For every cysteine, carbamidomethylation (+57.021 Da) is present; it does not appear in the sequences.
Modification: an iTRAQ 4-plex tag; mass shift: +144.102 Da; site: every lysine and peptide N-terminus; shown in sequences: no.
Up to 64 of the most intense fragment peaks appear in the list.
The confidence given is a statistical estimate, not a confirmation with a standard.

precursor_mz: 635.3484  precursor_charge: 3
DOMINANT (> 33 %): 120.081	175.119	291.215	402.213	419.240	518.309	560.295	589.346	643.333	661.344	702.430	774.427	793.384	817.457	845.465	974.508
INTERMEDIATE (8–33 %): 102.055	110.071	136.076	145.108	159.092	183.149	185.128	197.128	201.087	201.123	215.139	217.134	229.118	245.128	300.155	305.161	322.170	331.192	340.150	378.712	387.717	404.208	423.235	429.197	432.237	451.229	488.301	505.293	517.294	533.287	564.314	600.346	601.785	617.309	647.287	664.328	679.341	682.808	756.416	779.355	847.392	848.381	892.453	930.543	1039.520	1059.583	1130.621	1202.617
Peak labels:
175.119	y1
419.240	y3
518.309	y4
589.346	y5
702.430	y6
817.457	y7
930.543	y8
1059.583	y9
1130.621	y10
331.192	b1
432.237	b2
560.295	b3
661.344	b4
774.427	b5
845.465	b6
974.508	b7
1202.617	b9
305.161	y2-NH3
402.213	y3-NH3
643.333	b4-H2O
756.416	b5-H2O
185.128	internal LA
197.128	internal VP
201.087	internal AE
201.123	internal LD-CO
215.139	internal TL
217.134	internal PF-CO
229.118	internal LD
245.128	internal PF
300.155	internal DLA
429.197	internal AELD
102.055	immonium E
120.081	immonium F
159.092	immonium W
145.108	tag ion
Suggested sequence: WTQTLAELDLAVPFR (confident, 99%)
Modifications: only the fixed ones; Molecular formula: C86[13C]3H138N21[15N]O24; Calculated monoisotopic mass: 1903.0325 Da; Bonds covered: 13 of 14; Taxon: Mus musculus; Observed mass: 1903.023 Da; Residues whose order the peaks leave open: P13-F14

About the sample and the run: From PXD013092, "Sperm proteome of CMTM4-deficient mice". The sample under study is from Mus musculus. The sample: material: sperm; itraq mix: Cmtm4 knockout and wild type. The protease here was trypsin. Recorded on Q Exactive.